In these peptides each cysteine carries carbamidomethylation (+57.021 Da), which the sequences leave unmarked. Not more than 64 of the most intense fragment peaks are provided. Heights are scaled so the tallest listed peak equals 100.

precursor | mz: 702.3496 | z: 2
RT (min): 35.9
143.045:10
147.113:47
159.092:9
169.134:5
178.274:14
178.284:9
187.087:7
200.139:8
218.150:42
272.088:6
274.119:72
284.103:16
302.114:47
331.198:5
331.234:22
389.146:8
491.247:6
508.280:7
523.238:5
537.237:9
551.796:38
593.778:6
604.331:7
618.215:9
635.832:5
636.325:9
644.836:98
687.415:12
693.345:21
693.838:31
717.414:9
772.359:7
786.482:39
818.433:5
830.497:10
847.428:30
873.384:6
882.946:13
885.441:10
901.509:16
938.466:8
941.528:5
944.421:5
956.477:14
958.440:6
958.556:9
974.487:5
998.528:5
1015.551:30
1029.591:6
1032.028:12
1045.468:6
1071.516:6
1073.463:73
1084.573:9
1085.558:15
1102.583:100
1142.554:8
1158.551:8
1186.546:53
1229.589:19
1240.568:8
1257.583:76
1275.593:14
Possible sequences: {"DWSNDVRAELAK": "confident"}
Modifications: none
Chemical formula: C60H94N18O21
Calculated monoisotopic mass: 1402.6841 Da
Share of listed intensity explained: 80%
Bonds covered: 11 of 11
Source protein: DNA-dependent protein kinase catalytic subunit (PRKDC, P78527)
Organism: Homo sapiens
Residues whose order the peaks leave open: none
Matched peaks:
143.045:10 unassigned
147.113:47 y1
159.092:9 imm(W)
169.134:5 unassigned
178.274:14 unassigned
178.284:9 unassigned
187.087:7 unassigned
200.139:8 y2-H2O
218.150:42 y2
272.088:6 unassigned
274.119:72 a2
284.103:16 b2-H2O
302.114:47 b2
331.198:5 unassigned
331.234:22 y3
389.146:8 b3
491.247:6 unassigned
508.280:7 y9^2
523.238:5 unassigned
537.237:9 b9^2
551.796:38 y10^2
593.778:6 b10^2
604.331:7 unassigned
618.215:9 b5
635.832:5 y11-H2O^2
636.325:9 y11-NH3^2
644.836:98 y11^2
687.415:12 y6
693.345:21 p-H2O^2
693.838:31 p-NH3^2
717.414:9 unassigned
772.359:7 unassigned
786.482:39 y7
818.433:5 unassigned
830.497:10 unassigned
847.428:30 unassigned
873.384:6 b7
882.946:13 unassigned
885.441:10 unassigned
901.509:16 y8
938.466:8 unassigned
941.528:5 unassigned
944.421:5 b8
956.477:14 unassigned
958.440:6 unassigned
958.556:9 unassigned
974.487:5 unassigned
998.528:5 y9-NH3
1015.551:30 y9
1029.591:6 unassigned
1032.028:12 unassigned
1045.468:6 a9
1071.516:6 unassigned
1073.463:73 b9
1084.573:9 y10-H2O
1085.558:15 y10-NH3
1102.583:100 y10
1142.554:8 unassigned
1158.551:8 a10
1186.546:53 b10
1229.589:19 a11
1240.568:8 b11-NH3
1257.583:76 b11
1275.593:14 unassigned

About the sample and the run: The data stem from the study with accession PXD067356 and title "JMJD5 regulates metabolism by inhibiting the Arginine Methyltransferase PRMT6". The study covers Homo sapiens and Mus musculus. The sample: genotype: JMJD5 catalytically dead mutant. Protein cleavage by trypsin. Instrument: Orbitrap Fusion Lumos; fragmentation: HCD.